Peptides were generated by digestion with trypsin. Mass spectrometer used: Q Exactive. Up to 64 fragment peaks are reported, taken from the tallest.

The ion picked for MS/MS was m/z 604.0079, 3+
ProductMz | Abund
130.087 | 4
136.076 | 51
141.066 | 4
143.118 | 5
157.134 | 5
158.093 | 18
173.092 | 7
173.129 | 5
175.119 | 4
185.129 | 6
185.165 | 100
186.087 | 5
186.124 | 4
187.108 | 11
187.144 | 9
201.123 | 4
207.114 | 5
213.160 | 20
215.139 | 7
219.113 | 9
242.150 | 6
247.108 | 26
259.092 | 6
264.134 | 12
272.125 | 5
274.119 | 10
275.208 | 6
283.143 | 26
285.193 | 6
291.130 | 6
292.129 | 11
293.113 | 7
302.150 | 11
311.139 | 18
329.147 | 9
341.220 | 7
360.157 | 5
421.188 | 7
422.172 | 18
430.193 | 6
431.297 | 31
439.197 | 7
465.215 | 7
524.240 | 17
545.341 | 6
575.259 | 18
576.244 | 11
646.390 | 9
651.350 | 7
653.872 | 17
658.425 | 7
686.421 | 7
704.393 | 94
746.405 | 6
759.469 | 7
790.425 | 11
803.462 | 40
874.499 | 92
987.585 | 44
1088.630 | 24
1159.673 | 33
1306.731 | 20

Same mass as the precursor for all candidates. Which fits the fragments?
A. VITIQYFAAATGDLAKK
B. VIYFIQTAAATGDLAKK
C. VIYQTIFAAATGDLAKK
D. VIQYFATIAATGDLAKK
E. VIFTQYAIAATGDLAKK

The answer is VIQYFATIAATGDLAKK, option D. Tally of matched b and y ions: 4 for A, 4 for B, 6 for C, 11 for D and 5 for E.

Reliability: near certain
Fragment ions:
y2: 275.208
y8: 803.462
y9: 874.499
y10: 987.585
y11: 1088.630
y12: 1159.673
y13: 1306.731
y13(2+): 653.872
b2: 213.160
b3: 341.220
b5: 651.350
y1-NH3: 130.087
y15-H2O(2+): 790.425
a2: 185.165
internal IA-CO: 157.134
internal AT: 173.092
internal IA: 185.129
internal TI-CO: 187.144
internal TI: 215.139
internal FA: 219.113
internal IQ: 242.150
internal QY-CO: 264.134
internal YF-CO: 283.143
internal QY: 292.129
internal YF: 311.139
internal QYF: 439.197
Imm-Y: 136.076